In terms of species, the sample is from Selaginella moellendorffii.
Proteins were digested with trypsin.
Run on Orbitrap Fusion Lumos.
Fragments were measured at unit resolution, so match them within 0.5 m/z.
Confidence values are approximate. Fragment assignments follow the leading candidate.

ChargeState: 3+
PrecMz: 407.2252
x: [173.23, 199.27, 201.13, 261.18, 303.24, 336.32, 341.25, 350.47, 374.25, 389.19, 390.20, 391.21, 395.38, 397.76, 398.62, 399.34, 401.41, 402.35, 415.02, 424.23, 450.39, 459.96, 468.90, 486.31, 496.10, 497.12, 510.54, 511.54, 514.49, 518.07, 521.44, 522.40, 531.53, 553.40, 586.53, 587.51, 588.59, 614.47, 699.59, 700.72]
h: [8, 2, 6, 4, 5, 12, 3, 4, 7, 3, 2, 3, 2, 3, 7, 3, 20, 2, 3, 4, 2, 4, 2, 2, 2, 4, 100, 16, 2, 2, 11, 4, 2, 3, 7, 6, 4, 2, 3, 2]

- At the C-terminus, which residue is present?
  The residue is arginine (R).

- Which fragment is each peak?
  y2 +QR 303.24
y3 +A 374.25
y4 +F 521.44
y4^2 261.18
y6^2 +IF 391.21
y8^2 +TH 510.54
b2 +SL 201.13
a2 173.23
prec-18^3 401.41
y4 isotope 522.40

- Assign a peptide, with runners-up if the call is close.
    SLTHIFFAQR (0.99)

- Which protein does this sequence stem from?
  Uncharacterized protein (SELMODRAFT_168461, D8R530), residues 281 to 290 (shared; other genes: 1).

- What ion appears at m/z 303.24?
  m/z 303.24: y2, the last 2 residues (QR), charge 1+.

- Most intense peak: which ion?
  That's y8^2 at m/z 510.54, in other words the last 8 residues (THIFFAQR), charge 2+.